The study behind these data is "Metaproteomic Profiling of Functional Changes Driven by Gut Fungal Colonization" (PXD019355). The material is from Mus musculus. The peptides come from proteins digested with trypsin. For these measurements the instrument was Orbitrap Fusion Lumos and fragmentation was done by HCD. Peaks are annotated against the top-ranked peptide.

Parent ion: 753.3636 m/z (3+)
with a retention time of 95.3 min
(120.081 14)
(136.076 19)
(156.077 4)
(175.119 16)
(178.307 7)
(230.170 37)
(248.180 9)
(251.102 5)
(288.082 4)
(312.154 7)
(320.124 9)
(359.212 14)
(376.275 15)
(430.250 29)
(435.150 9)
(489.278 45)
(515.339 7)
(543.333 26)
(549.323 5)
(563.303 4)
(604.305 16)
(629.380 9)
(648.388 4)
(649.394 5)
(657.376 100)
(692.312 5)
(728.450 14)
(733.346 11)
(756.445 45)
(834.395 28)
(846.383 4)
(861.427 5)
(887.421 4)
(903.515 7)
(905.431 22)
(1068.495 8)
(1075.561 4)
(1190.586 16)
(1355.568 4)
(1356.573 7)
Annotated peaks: imm F (120.081), imm Y (136.076), y(1) (175.119), intact tag (230.170), internal-GDD (288.082), internal-FGD (320.124), b(1) (359.212), b(2) (430.250), internal-FGDD (435.150), y(5) (489.278), a(3) (515.339), b(3) (543.333), y(6) (604.305), a(4) (629.380), b(4) (657.376), a(5) (728.450), y(7) (733.346), b(5) (756.445), y(8) (834.395), y(9)-H2O (887.421), b(6) (903.515), y(9) (905.431), y(10) (1068.495), b(8) (1075.561), b(9) (1190.586), y(13) (1355.568)
ID: (tmt)-EALNVFGDDYATEDGTGVR
Chance of being right: 99%
Share of listed intensity explained: 86%
From protein: UDP-glucose 4-epimerase (Gale, Q8R059)
Residues: 220-238
Measured neutral mass: 2257.069 Da